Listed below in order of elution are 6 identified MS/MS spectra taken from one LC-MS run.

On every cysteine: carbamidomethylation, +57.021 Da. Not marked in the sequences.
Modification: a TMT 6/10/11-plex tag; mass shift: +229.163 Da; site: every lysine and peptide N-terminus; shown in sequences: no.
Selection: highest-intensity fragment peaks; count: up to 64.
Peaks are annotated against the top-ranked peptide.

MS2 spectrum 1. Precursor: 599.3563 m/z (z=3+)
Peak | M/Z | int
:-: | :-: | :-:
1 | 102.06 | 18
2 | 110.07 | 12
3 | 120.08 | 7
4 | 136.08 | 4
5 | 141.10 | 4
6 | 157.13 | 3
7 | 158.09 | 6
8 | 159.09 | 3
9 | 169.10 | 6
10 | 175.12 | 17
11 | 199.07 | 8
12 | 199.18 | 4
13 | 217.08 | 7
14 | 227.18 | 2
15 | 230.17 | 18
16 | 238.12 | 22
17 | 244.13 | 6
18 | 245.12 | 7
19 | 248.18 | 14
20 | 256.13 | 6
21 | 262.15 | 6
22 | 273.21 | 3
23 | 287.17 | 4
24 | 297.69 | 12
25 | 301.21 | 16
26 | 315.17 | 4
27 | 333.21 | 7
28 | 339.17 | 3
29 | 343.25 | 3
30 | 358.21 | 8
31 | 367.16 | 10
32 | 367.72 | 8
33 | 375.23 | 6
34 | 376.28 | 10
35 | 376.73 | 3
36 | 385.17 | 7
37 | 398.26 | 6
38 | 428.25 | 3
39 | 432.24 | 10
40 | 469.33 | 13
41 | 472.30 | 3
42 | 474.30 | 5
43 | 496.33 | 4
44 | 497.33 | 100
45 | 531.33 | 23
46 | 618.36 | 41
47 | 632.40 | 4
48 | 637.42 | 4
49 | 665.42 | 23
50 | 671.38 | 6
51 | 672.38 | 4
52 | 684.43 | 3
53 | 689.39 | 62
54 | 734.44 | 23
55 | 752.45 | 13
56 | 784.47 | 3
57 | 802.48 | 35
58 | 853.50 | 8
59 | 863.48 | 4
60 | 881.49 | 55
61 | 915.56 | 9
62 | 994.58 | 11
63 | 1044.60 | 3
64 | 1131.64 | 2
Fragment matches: {"y1": 175.12, "y2": 262.15, "y3": 375.23, "y4": 474.30, "y5": 531.33, "y6": 618.36, "y7": 689.39, "y8": 802.48, "y9": 915.56, "y10": 1044.60, "y11": 1131.64, "b1": 301.21, "b2": 398.26, "b3": 497.33, "b5": 665.42, "b6": 752.45, "b7": 881.49, "b8": 994.58, "y1-NH3": 158.09, "y2-NH3": 245.12, "y3-NH3": 358.21, "y7-H2O": 671.38, "y8-H2O": 784.47, "b6-H2O": 734.44, "b7-H2O": 863.48, "a1": 273.21, "a3": 469.33, "a5": 637.42, "a7": 853.50, "internal PA-CO": 141.10, "internal PA": 169.10, "internal SE-H2O": 199.07, "internal LL-CO": 199.18, "internal SE": 217.08, "internal LL": 227.18, "internal PAS-H2O": 238.12, "internal SGV": 244.13, "internal PAS": 256.13, "internal ASGV": 315.17, "internal PASE": 385.17, "Imm-E": 102.06, "cleaved tag": 230.17}
Best candidate: APVPASELLASGVLSR
Probability correct: 0.99
Other possibilities: none in contention
Monoisotopic mass: 1795.0406 Da
Precursor mass error: +3.6 ppm
Intensity explained: 83%
From protein: Plectin (PLEC, Q15149)
Taxon: Homo sapiens

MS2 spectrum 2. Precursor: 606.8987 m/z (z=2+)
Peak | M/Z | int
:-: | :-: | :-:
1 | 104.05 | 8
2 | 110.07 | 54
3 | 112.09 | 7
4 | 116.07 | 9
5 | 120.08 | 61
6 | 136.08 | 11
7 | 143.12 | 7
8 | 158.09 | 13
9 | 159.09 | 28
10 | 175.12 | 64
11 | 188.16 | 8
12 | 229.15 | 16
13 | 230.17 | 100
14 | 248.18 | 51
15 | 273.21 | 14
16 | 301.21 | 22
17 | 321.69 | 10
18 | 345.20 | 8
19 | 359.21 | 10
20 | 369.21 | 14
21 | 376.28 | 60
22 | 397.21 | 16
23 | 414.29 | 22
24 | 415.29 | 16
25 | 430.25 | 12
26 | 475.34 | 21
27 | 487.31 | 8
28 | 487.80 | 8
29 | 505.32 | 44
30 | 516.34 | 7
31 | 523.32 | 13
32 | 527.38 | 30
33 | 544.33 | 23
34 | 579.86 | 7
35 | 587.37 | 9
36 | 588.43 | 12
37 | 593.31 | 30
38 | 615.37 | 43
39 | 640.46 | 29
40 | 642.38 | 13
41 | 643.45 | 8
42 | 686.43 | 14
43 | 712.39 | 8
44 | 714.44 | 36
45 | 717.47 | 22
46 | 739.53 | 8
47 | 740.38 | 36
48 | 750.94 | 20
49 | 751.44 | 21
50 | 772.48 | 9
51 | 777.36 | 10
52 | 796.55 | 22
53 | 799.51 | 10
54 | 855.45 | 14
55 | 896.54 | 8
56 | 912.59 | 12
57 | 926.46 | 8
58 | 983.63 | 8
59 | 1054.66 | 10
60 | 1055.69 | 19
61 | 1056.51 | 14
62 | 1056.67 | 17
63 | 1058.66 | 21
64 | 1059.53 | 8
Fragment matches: {"y1": 175.12, "y6": 686.43, "y7": 799.51, "y8": 912.59, "b1": 301.21, "b2": 414.29, "b3": 527.38, "b4": 640.46, "b5": 739.53, "b6": 796.55, "y1-NH3": 158.09, "a1": 273.21, "Imm-R-NH3": 112.09, "cleaved tag": 230.17}
Best candidate: ALILVGLER
Probability correct: 0.99
Other possibilities: none in contention
Monoisotopic mass: 1211.7804 Da
Precursor mass error: +2.0 ppm
Intensity explained: 28%
From protein: Collagen alpha-3(VI) chain (COL6A3, P12111)
Taxon: Homo sapiens

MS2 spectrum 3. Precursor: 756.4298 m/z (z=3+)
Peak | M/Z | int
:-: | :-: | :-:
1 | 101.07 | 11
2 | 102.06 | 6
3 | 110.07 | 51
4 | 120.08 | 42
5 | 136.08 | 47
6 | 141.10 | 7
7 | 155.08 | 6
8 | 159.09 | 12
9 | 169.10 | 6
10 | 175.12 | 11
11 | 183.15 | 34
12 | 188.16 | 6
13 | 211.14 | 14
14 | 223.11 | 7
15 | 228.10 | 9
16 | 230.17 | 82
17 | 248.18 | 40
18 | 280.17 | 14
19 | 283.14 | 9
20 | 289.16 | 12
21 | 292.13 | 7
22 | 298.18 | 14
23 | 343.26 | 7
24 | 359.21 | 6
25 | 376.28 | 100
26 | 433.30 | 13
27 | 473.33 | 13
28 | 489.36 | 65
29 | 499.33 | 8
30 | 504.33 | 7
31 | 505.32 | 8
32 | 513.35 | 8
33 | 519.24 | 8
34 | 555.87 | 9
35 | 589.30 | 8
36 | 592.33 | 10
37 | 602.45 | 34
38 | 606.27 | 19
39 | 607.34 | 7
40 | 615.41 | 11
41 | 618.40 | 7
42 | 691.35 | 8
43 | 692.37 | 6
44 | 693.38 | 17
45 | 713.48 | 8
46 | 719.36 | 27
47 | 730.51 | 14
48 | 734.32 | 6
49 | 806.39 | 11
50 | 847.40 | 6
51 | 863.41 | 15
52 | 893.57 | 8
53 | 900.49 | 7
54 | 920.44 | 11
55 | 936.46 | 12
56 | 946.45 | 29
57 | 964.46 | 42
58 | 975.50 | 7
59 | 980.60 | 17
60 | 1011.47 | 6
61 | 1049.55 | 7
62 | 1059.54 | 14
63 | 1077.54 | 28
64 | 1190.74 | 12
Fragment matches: {"y1": 376.28, "y2": 489.36, "y3": 602.45, "y4": 730.51, "y5": 893.57, "y6": 980.60, "y8": 1190.74, "b2": 519.24, "b3": 606.27, "b4": 719.36, "b5": 806.39, "b6": 863.41, "b7": 964.46, "b8": 1077.54, "y4-NH3": 713.48, "b7-H2O": 946.45, "b8-H2O": 1059.54, "a7": 936.46, "a8": 1049.55, "internal LP-CO": 183.15, "internal LP": 211.14, "internal PIS-H2O": 280.17, "internal YQ": 292.13, "internal PIS": 298.18, "Imm-Q": 101.07, "Imm-E": 102.06, "Imm-Y": 136.08, "cleaved tag": 230.17}
Best candidate: CESISGTLPISYQLLK
Probability correct: 0.99
Other possibilities: none in contention
Monoisotopic mass: 2266.2649 Da
Precursor mass error: +1.2 ppm
Intensity explained: 63%
From protein: Platelet endothelial cell adhesion molecule (PECAM1, P16284)
Taxon: Homo sapiens

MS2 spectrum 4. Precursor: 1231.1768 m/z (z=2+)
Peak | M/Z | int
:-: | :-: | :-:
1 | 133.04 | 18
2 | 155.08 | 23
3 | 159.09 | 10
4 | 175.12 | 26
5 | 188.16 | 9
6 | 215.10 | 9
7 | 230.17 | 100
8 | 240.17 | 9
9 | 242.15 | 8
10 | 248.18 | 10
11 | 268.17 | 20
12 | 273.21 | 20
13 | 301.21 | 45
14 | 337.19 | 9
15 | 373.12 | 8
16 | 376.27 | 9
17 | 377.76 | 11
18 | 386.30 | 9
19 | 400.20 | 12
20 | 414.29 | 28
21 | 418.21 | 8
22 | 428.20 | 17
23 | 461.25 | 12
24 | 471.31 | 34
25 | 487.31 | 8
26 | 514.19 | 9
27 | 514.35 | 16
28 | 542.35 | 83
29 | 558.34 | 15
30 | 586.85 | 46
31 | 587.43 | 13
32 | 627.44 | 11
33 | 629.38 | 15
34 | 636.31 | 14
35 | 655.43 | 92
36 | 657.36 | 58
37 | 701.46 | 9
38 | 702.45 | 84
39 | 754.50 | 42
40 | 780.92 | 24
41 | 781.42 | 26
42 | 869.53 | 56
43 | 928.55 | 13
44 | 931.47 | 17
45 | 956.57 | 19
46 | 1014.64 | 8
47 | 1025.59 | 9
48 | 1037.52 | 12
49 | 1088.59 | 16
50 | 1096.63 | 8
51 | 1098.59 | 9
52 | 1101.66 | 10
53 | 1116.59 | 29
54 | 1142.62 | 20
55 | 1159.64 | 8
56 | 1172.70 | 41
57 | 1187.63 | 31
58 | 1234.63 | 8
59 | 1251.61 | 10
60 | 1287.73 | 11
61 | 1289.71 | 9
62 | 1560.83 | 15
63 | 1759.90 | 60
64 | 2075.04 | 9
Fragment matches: {"y1": 175.12, "y5": 636.31, "y11": 1234.63, "y15": 1759.90, "b1": 587.43, "b2": 702.45, "b4": 928.55, "y3-NH3": 418.21, "Imm-W": 159.09, "cleaved tag": 230.17}
Best candidate: KDPELWGSVLLESNPYR
Probability correct: 0.90
Other possibilities: none in contention
Monoisotopic mass: 2460.3419 Da
Precursor mass error: -1.1 ppm
Intensity explained: 23%
From protein: Clathrin heavy chain 1 (CLTC, Q00610)
Taxon: Homo sapiens

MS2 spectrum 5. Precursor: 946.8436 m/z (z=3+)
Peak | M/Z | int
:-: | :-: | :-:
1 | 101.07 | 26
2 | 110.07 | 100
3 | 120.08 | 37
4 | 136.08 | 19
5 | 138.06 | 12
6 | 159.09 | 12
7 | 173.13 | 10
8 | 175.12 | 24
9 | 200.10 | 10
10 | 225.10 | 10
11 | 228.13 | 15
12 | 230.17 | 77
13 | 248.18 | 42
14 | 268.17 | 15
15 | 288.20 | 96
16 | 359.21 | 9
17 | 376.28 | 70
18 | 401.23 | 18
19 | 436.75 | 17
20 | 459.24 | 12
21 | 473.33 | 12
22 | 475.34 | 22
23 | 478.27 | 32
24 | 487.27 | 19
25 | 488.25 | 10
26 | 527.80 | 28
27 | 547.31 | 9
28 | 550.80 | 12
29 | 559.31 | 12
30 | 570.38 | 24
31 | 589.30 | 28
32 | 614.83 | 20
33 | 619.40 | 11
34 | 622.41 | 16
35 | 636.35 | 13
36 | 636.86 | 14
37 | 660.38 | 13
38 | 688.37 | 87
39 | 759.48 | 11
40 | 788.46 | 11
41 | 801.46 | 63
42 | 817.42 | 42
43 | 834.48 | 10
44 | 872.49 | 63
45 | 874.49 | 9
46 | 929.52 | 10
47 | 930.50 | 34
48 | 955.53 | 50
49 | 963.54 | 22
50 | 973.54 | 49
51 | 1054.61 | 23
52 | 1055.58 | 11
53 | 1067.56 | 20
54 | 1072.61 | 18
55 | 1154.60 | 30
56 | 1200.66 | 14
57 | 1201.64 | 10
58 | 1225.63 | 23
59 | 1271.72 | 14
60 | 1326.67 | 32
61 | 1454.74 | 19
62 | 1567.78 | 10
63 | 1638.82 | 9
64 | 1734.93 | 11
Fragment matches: {"y1": 175.12, "y2": 288.20, "y7": 817.42, "y8": 930.50, "y9": 1067.56, "y10": 1154.60, "y11": 1225.63, "y12": 1326.67, "y13": 1454.74, "b1": 359.21, "b2": 488.25, "b3": 589.30, "b4": 688.37, "b5": 801.46, "b6": 872.49, "b7": 973.54, "b8": 1072.61, "b9": 1200.66, "b10": 1271.72, "b7-H2O": 955.53, "b8-H2O": 1054.61, "a4": 660.38, "internal QA": 200.10, "internal SH": 225.10, "internal VQ": 228.13, "Imm-Q": 101.07, "Imm-H": 110.07, "cleaved tag": 230.17}
Best candidate: EETVLATVQALQTASHLSQQADLR
Probability correct: 0.99
Other possibilities: none in contention
Monoisotopic mass: 2837.5086 Da
Precursor mass error: +0.1 ppm
Intensity explained: 61%
From protein: Dolichyl-diphosphooligosaccharide--protein glycosyltransferase subunit 2 (RPN2, P04844)
Taxon: Homo sapiens

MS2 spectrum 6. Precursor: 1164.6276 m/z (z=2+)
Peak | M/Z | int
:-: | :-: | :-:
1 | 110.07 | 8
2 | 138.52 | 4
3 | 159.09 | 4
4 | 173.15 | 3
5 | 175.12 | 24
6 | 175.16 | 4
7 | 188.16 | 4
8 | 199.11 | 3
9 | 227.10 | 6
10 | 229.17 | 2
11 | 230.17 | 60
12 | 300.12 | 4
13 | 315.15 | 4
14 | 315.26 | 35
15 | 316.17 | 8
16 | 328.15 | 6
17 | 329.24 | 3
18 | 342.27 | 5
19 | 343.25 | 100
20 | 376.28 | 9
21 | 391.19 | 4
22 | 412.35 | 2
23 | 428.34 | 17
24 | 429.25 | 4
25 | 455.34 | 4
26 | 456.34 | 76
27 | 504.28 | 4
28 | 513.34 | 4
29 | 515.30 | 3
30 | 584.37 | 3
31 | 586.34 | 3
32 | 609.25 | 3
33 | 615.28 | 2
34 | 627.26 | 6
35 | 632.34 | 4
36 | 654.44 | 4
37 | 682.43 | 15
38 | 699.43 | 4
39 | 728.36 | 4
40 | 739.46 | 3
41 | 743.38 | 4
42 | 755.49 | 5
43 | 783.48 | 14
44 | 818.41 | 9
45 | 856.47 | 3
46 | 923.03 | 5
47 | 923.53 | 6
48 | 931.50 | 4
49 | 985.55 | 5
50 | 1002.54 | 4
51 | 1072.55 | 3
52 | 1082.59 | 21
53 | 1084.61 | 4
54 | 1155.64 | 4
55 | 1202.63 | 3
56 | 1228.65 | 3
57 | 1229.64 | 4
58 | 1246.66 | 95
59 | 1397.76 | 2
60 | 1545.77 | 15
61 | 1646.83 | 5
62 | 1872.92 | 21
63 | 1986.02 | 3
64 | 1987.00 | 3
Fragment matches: {"y1": 175.12, "y3": 391.19, "y4": 504.28, "y5": 632.34, "y6": 818.41, "y7": 931.50, "y8": 1002.54, "y10": 1246.66, "y13": 1545.77, "y14": 1646.83, "y16": 1872.92, "b1": 343.25, "b2": 456.34, "b4": 682.43, "b5": 783.48, "b8": 1082.59, "b11": 1397.76, "y10-H2O": 1228.65, "y10-NH3": 1229.64, "a1": 315.26, "a2": 428.34, "a4": 654.44, "a5": 755.49, "internal TP": 199.11, "internal PE": 227.10, "internal PSD": 300.12, "internal WQ": 315.15, "internal PFA": 316.17, "internal PET": 328.15, "internal PFAI": 429.25, "internal PETPSD": 627.26, "internal PFAIWQ": 743.38, "Imm-W": 159.09, "cleaved tag": 230.17}
Best candidate: LLPETPSDPFAIWQITDR
Probability correct: 0.99
Other possibilities: none in contention
Monoisotopic mass: 2327.2364 Da
Precursor mass error: +1.8 ppm
Intensity explained: 84%
From protein: Collagen alpha-1(XII) chain (COL12A1, Q99715)
Taxon: Homo sapiens

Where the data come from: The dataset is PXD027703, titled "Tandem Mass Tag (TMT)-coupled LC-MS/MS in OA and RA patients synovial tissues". Source species: Homo sapiens. Synovial tissue lysed in SDT buffer (SDS, Tris, DTT), trypsin digestion, TMT labelling, high pH reversed-phase fractionation into fractions, LC-MS/MS on Q Exactive. Sample conditions: run type: fraction series; material: synovial tissue; mixed groups: rheumatoid arthritis pools and osteoarthritis pools; extract: high pH reversed-phase peptide fraction. Peptides were generated by digestion with trypsin. Note that the data were acquired on Q Exactive with HCD fragmentation.